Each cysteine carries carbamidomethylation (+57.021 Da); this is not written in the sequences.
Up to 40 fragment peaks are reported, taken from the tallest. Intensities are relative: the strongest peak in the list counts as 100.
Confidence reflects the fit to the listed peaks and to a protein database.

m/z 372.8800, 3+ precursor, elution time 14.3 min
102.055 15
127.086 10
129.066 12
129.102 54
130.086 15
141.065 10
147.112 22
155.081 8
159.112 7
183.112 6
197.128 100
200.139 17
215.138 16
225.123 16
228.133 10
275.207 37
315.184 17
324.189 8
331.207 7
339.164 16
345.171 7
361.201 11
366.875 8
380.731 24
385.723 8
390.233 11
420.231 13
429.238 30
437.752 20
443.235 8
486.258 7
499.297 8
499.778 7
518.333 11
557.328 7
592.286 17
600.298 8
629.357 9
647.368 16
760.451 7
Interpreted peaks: 129.10 is y1-H2O; 275.21 is y2; 429.24 is y7-NH3(2+); 380.73 is y6(2+); 147.11 is y1; 437.75 is y7(2+); 200.14 is internal-LN-CO; 315.18 is y5-H2O(2+); 215.14 is a2; 225.12 is b2-H2O; 339.16 is b3-H2O; 647.37 is y5; 102.06 is a1; 130.09 is y1-NH3; 518.33 is y4; 390.23 is y3; 228.13 is internal-LN; 629.36 is y5-H2O; 324.19 is y5(2+); 366.88 is parent-H2O(3+); 760.45 is y6; 486.26 is internal-LEKD
Best match: ELNLEKDKK (prob. 0.99)
PTMs: none
Formula: C48H85N13O17
Precursor mass error: -0.4 ppm
Intensity explained: 60%
Protein: Pleckstrin (PLEK, P08567)
Location: 142-150
Measured neutral mass: 1115.618 Da

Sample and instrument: The sample was sourced from Homo sapiens. Peptides were produced with trypsin as the protease. Note that fragmentation was by HCD.